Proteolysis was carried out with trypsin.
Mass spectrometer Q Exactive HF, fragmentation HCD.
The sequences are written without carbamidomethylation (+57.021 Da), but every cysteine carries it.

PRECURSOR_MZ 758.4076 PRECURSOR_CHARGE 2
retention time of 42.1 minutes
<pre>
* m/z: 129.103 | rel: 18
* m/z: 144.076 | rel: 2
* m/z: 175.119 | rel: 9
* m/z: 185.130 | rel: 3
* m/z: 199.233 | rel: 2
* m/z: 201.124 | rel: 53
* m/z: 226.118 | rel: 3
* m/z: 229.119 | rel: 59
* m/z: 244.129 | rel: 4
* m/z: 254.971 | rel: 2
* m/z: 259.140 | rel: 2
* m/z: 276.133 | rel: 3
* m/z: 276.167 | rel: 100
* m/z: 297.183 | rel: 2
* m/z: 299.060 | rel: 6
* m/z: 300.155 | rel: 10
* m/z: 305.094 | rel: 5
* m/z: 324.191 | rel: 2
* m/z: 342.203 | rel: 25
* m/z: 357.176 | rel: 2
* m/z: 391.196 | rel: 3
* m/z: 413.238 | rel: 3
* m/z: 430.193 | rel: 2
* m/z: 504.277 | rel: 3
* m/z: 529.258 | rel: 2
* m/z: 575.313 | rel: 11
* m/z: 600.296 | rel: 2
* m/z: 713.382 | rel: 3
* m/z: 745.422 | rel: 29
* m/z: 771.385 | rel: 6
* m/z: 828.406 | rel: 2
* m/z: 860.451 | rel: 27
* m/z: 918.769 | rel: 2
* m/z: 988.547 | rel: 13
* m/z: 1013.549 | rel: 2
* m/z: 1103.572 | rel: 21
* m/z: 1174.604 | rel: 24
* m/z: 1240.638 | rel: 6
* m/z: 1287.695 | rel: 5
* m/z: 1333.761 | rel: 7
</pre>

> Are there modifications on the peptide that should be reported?
Negative.

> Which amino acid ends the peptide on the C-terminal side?
R = arginine.

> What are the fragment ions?
175.119 is y1; 185.130 is internal-LA; 201.124 is a2; 229.119 is b2; 244.129 is internal-DK; 259.140 is y2-NH3; 276.167 is y2; 300.155 is internal-LAD; 324.191 is b3-H2O; 342.203 is b3; 357.176 is internal-DGLA; 391.196 is y3; 413.238 is b4; 430.193 is internal-ADKD; 504.277 is y4; 575.313 is y5; 745.422 is y7; 771.385 is b7; 828.406 is b8; 860.451 is y8; 988.547 is y9; 1103.572 is y10; 1174.604 is y11; 1240.638 is b12; 1287.695 is y12

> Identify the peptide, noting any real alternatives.
DLLADKDGLALDTR 0.99